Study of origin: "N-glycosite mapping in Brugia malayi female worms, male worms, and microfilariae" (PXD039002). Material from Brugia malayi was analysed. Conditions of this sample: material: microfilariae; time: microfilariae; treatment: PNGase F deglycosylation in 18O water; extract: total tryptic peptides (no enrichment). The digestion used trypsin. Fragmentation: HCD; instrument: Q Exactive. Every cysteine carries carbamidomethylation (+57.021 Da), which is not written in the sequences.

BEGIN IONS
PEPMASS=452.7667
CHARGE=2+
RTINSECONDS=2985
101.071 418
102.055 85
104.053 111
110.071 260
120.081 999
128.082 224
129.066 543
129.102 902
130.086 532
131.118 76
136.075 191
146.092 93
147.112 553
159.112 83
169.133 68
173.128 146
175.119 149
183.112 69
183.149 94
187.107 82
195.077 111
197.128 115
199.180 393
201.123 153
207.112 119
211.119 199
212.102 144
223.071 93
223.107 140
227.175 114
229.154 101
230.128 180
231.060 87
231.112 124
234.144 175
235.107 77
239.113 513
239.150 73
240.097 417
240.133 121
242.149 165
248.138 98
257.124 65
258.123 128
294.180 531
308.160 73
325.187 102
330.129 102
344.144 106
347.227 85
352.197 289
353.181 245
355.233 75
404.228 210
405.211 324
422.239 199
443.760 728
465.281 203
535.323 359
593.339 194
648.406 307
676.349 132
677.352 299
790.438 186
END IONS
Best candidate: QQLLQFK [99%]
Theoretical neutral mass: 903.5178 Da | Intensity explained: 61% | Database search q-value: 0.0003 | Organism: Brugia malayi | Order not shown by the fragments: none
Assigned peaks: 101.071 (a1), 120.081 (immonium F), 129.102 (y1-H2O), 130.086 (y1-NH3), 147.112 (y1), 199.180 (internal LL-CO), 227.175 (internal LL), 239.113 (b2-H2O), 240.097 (b2-NH3), 242.149 (internal QL), 257.124 (b2), 294.180 (y2), 352.197 (b3-H2O), 353.181 (b3-NH3), 355.233 (internal QLL), 404.228 (y3-H2O), 405.211 (y3-NH3), 422.239 (y3), 443.760 (parent-H2O 2+), 465.281 (b4-H2O), 535.323 (y4), 593.339 (b5-H2O), 648.406 (y5)